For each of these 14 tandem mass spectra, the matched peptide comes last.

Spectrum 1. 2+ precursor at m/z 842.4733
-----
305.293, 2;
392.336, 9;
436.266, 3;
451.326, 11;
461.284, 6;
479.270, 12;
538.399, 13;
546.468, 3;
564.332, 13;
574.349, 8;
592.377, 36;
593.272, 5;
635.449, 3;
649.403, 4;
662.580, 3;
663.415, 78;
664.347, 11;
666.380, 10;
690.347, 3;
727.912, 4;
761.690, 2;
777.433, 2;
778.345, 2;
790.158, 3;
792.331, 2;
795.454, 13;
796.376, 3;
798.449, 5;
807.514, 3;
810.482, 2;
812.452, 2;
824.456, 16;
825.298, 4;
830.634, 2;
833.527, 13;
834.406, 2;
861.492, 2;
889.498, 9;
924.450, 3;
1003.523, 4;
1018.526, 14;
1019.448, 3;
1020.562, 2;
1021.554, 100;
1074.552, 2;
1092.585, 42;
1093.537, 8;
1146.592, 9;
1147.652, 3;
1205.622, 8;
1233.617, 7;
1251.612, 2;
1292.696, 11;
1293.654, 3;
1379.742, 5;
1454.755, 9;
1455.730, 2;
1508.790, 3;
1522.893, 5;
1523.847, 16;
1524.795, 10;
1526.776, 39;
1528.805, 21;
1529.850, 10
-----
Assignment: (tmtpro)-SSIAPEEQSK(tmtpro)
Confidence: 0.99
Runners-up: none found
Peak assignments:
451.326 → y1
795.454 → y4
1021.554 → y6
1092.585 → y7
1205.622 → y8
1292.696 → y9
479.270 → b2
592.377 → b3
663.415 → b4
889.498 → b6
1018.526 → b7
1146.592 → b8
1233.617 → b9
649.403 → y3-NH3
777.433 → y4-H2O
1003.523 → y6-H2O
1074.552 → y7-H2O
461.284 → b2-H2O
574.349 → b3-H2O
861.492 → a6

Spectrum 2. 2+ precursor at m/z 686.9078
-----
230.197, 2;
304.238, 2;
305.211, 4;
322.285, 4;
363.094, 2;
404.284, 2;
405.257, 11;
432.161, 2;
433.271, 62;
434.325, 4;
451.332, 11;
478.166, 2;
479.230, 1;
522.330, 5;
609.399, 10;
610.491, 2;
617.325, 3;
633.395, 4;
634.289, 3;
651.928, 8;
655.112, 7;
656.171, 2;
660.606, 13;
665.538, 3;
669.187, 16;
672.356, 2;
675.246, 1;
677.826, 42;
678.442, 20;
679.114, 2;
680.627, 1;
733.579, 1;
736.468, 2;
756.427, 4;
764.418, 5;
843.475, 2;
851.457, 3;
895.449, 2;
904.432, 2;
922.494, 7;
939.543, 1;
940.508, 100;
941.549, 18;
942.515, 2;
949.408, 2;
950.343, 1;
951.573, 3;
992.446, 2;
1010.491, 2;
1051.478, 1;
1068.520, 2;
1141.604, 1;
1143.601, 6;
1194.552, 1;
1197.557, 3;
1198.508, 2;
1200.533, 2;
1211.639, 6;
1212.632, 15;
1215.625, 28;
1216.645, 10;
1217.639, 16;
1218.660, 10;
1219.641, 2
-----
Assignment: (tmtpro)-QPSFSAK(tmtpro)
Confidence: 0.98
Runners-up: none found
Peak assignments:
451.332 → y1
609.399 → y3
843.475 → y5
940.508 → y6
433.271 → b1
764.418 → b4
851.457 → b5
922.494 → b6
305.211 → tag ion

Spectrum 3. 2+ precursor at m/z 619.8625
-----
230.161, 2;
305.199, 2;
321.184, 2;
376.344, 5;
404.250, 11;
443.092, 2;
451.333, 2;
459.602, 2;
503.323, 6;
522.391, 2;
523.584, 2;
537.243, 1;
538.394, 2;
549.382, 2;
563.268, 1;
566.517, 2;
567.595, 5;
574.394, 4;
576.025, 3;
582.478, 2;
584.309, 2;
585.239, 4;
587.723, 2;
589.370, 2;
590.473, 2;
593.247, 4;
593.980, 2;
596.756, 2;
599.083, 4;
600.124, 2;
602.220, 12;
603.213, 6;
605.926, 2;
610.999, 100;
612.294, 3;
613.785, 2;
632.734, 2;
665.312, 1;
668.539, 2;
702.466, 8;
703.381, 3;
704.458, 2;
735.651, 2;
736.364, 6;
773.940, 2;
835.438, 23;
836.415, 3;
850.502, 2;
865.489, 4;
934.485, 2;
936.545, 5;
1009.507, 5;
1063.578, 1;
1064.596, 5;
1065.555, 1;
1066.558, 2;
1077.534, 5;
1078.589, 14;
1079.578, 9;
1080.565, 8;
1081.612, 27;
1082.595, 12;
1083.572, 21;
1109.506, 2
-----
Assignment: (tmtpro)-VVAQYAQR
Confidence: 0.90
Runners-up: none found
Peak assignments:
665.312 → y5
736.364 → y6
835.438 → y7
574.394 → b3
702.466 → b4
865.489 → b5
936.545 → b6
1064.596 → b7

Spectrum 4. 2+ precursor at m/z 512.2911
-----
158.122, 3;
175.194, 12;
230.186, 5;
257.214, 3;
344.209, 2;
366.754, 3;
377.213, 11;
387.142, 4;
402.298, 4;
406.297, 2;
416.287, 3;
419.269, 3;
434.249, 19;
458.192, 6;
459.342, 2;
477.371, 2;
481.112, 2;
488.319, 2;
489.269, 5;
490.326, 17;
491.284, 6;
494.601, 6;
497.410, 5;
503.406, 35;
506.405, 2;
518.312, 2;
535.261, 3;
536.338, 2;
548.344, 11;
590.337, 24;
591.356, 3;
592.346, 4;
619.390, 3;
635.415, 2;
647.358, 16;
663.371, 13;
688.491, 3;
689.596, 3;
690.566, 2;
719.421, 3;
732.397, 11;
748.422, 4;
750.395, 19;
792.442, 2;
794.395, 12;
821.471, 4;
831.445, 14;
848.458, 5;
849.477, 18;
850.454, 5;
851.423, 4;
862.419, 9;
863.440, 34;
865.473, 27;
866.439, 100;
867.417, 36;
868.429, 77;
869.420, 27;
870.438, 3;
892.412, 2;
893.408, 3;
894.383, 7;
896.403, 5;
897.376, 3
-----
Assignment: (tmtpro)-ETGASVR
Confidence: 0.99
Runners-up: none found
Peak assignments:
489.269 → y5
590.337 → y6
434.249 → b1
592.346 → b3
663.371 → b4
750.395 → b5
849.477 → b6
344.209 → y3-NH3
732.397 → b5-H2O
831.445 → b6-H2O
821.471 → a6

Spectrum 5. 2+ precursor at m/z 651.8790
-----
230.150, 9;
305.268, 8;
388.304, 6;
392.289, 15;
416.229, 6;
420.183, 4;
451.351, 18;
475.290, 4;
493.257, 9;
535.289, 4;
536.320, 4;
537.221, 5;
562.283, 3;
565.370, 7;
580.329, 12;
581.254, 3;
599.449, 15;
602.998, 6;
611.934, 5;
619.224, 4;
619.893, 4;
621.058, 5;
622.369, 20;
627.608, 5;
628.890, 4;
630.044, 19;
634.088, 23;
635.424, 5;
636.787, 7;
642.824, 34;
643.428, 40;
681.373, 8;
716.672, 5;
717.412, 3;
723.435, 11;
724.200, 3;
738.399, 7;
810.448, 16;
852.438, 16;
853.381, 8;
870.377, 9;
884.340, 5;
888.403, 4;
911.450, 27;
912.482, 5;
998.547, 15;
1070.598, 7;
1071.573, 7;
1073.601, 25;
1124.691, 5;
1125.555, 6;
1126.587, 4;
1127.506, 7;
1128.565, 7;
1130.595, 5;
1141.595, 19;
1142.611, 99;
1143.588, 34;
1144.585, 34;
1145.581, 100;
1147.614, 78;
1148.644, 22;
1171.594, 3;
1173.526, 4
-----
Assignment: (tmtpro)-STSTGNK(tmtpro)
Confidence: 0.90
Runners-up: none found
Peak assignments:
565.370 → y2
723.435 → y4
580.329 → b3
681.373 → b4
738.399 → b5
852.438 → b6
475.290 → b2-H2O

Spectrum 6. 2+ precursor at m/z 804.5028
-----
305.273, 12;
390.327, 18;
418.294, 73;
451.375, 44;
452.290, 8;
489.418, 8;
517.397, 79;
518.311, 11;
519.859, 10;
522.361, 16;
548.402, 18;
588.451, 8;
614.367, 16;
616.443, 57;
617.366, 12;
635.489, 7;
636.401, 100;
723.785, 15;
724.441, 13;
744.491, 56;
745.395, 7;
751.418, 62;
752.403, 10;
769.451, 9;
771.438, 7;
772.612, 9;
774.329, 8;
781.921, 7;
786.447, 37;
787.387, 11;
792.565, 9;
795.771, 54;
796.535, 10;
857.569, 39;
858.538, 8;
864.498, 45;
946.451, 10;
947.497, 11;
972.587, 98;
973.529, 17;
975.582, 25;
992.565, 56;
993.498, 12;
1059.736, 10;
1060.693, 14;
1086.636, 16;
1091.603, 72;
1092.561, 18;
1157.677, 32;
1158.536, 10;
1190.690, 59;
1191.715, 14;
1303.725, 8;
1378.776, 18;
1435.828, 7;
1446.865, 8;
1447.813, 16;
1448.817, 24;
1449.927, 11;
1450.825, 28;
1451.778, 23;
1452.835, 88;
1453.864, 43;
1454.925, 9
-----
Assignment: (tmtpro)-LVVQIDNAK(tmtpro)
Confidence: 0.99
Runners-up: none found
Peak assignments:
522.361 → y2
636.401 → y3
751.418 → y4
864.498 → y5
992.565 → y6
1091.603 → y7
1190.690 → y8
418.294 → b1
616.443 → b3
744.491 → b4
857.569 → b5
972.587 → b6
1086.636 → b7
1157.677 → b8
588.451 → a3

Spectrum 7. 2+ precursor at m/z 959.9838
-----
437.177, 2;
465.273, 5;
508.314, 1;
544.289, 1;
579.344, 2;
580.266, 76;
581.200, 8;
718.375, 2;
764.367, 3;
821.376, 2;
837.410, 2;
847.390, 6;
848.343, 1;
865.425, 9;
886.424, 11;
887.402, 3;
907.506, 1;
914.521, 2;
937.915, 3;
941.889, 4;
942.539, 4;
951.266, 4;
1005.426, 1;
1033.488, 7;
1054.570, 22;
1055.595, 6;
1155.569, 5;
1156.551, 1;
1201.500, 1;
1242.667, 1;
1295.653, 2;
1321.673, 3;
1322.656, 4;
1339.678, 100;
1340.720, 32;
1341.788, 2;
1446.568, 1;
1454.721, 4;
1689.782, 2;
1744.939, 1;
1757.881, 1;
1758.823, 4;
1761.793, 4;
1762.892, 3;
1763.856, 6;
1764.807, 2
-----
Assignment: (tmtpro)-C(cam)DPSTPAPASSAALNR
Confidence: 0.90
Runners-up: none found
Peak assignments:
718.375 → y7
1054.570 → y11
1155.569 → y12
1242.667 → y13
1339.678 → y14
1454.721 → y15
580.266 → b2
764.367 → b4
865.425 → b5
1033.488 → b7
1321.673 → y14-H2O
1322.656 → y14-NH3
847.390 → b5-H2O
837.410 → a5

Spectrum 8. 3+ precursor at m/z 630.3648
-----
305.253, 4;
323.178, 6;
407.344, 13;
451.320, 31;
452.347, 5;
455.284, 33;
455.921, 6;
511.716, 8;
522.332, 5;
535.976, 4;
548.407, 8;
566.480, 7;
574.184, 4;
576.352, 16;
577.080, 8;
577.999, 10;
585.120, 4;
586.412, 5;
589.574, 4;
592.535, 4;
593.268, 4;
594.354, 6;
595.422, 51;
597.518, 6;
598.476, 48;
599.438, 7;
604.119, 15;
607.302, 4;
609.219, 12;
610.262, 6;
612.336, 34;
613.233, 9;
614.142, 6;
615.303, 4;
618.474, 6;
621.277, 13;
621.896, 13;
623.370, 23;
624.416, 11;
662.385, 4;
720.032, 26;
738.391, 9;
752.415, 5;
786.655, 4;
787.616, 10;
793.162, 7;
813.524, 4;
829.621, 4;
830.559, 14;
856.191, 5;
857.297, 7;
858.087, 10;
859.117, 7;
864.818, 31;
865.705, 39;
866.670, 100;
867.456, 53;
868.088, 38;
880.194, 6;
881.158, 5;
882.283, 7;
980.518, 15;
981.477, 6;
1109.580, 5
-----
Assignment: (tmtpro)-GK(tmtpro)DIEDGDK(tmtpro)
Confidence: 0.99
Runners-up: none found
Peak assignments:
451.320 → y1
623.370 → y3
738.391 → y4
867.456 → y5
980.518 → y6
455.284 → b3²⁺
576.352 → b5²⁺
662.385 → b7²⁺

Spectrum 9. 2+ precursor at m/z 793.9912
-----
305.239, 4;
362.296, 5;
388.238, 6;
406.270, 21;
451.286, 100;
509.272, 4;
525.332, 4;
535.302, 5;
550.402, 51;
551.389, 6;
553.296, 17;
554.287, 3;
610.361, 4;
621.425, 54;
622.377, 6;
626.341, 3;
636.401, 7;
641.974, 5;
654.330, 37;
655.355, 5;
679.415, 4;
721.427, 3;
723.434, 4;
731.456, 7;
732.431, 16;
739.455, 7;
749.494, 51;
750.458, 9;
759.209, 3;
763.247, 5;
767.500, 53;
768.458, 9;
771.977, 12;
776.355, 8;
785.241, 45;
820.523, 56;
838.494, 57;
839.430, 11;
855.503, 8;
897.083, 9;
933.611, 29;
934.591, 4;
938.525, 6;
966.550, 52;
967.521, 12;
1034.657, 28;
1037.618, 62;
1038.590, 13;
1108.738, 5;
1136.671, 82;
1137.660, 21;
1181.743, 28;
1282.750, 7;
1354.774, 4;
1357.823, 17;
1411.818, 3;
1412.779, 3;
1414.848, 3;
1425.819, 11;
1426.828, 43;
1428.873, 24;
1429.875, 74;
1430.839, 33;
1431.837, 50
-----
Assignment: (tmtpro)-TFTLAQAVK(tmtpro)
Confidence: 0.99
Runners-up: none found
Peak assignments:
550.402 → y2
621.425 → y3
749.494 → y4
820.523 → y5
933.611 → y6
1034.657 → y7
1181.743 → y8
406.270 → b1
838.494 → b5
966.550 → b6
1037.618 → b7
1136.671 → b8
732.431 → y4-NH3
535.302 → b2-H2O
525.332 → a2
1137.660 → b8 iso1

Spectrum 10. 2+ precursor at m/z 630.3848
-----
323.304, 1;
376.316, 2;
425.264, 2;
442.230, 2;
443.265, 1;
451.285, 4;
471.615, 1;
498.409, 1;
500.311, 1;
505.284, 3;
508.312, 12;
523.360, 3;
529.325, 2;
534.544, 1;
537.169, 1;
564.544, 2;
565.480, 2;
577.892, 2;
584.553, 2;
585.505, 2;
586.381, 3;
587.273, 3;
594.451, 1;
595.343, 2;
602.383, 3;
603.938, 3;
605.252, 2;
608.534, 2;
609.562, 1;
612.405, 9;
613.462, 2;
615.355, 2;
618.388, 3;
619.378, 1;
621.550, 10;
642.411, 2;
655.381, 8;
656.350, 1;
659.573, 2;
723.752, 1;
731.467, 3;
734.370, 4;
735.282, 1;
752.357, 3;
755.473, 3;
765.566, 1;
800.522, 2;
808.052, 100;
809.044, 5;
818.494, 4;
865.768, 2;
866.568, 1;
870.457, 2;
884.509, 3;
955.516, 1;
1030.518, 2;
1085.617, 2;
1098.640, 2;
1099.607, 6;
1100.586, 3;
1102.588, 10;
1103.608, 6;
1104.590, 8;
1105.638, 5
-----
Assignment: (tmtpro)-AEILSPLGR
Confidence: 0.90
Runners-up: none found
Peak assignments:
529.325 → y5
642.411 → y6
755.473 → y7
884.509 → y8
505.284 → b2
618.388 → b3
731.467 → b4
818.494 → b5
1085.617 → b8
425.264 → y4-NH3

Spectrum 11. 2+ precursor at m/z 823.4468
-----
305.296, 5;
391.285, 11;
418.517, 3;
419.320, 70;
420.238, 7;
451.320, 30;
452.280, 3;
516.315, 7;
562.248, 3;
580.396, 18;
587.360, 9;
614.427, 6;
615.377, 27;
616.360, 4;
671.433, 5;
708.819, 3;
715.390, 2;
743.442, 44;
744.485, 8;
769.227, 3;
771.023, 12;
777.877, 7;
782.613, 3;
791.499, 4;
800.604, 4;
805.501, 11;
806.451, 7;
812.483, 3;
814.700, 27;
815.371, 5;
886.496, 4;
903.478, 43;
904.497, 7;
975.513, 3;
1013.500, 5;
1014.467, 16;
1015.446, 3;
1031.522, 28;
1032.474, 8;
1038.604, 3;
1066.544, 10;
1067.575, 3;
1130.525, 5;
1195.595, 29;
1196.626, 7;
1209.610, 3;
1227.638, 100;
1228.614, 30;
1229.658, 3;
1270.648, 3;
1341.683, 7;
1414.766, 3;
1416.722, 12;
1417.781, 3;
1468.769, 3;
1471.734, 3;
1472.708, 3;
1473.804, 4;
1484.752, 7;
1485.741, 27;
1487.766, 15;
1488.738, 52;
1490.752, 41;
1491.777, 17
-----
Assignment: (tmtpro)-NPVQC(cam)YEK(tmtpro)
Confidence: 0.99
Runners-up: none found
Peak assignments:
451.320 → y1
1031.522 → y5
1227.638 → y7
516.315 → b2
615.377 → b3
743.442 → b4
903.478 → b5
1066.544 → b6
1195.595 → b7
1013.500 → y5-H2O
1014.467 → y5-NH3
1209.610 → y7-H2O

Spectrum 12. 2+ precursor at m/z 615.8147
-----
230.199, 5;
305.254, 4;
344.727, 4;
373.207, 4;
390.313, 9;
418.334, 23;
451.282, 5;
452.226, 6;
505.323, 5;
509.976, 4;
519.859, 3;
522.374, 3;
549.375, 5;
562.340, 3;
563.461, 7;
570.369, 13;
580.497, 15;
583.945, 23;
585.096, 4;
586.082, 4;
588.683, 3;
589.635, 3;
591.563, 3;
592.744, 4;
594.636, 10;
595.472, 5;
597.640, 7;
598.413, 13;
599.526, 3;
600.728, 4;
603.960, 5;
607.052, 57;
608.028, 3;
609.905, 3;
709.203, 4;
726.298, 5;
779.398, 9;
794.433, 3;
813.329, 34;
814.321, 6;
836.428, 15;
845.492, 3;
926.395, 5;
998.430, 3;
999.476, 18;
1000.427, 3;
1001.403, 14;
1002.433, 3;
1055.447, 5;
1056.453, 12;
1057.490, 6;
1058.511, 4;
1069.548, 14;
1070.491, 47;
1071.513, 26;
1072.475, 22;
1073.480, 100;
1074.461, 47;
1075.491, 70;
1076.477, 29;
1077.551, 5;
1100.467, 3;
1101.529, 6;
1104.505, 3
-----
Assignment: (tmtpro)-LSNC(cam)GYGR
Confidence: 0.90
Runners-up: none found
Peak assignments:
452.226 → y4
726.298 → y6
813.329 → y7
505.323 → b2
779.398 → b4
836.428 → b5
999.476 → b6
390.313 → a1
814.321 → y7 iso1

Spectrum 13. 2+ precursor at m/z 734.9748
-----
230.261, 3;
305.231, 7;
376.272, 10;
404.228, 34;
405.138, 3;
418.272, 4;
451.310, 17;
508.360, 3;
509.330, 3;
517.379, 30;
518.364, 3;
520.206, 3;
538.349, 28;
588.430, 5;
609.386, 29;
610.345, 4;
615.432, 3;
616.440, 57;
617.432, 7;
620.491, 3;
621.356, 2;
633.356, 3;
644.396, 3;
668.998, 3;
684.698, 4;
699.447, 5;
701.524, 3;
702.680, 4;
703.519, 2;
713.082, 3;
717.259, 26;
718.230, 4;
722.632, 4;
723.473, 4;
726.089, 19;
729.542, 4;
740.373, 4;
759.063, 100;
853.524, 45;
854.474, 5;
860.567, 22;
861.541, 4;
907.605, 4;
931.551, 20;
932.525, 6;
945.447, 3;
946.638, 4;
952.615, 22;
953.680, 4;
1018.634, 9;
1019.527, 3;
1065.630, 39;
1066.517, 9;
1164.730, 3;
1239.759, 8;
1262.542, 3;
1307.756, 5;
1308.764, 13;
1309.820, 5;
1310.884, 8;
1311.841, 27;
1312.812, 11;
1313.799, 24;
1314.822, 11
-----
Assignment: (tmtpro)-VLVLMASK(tmtpro)
Confidence: 0.99
Runners-up: none found
Peak assignments:
451.310 → y1
538.349 → y2
609.386 → y3
853.524 → y5
952.615 → y6
1065.630 → y7
517.379 → b2
616.440 → b3
729.542 → b4
860.567 → b5
1018.634 → b7
418.272 → y5-H2O²⁺
588.430 → a3
701.524 → a4

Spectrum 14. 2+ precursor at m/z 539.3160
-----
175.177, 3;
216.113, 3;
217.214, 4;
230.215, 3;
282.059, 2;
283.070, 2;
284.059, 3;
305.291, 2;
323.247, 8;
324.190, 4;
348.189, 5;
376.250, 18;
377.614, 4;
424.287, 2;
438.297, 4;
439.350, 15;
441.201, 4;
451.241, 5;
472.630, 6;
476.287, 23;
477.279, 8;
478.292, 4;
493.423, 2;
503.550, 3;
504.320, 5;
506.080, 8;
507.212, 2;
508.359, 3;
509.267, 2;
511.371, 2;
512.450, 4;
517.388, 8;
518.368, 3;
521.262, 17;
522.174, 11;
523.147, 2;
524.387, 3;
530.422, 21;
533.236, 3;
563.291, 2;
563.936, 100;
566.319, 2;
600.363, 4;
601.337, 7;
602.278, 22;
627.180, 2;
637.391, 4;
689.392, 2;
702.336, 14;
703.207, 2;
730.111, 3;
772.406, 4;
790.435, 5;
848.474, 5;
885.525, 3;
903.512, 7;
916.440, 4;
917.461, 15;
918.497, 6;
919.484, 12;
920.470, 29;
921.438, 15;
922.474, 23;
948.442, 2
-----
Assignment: (tmtpro)-APESTLR
Confidence: 0.90
Runners-up: none found
Peak assignments:
476.287 → y4
376.250 → b1
689.392 → b4
790.435 → b5
903.512 → b6
772.406 → b5-H2O
885.525 → b6-H2O

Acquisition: The biological material was derived from Homo sapiens. Sample details: strain: HEK293; material: streptavidin pulldown of cell lysate; extract: biotinylated proteins (BASU proximity labelling, streptavidin enrichment); mixed conditions: ZIKV sfRNA-BoxB or control RNA motif, Zika virus or mock infection. The enzyme used for digestion was trypsin. Fragmentation: CID; instrument: Q Exactive HF.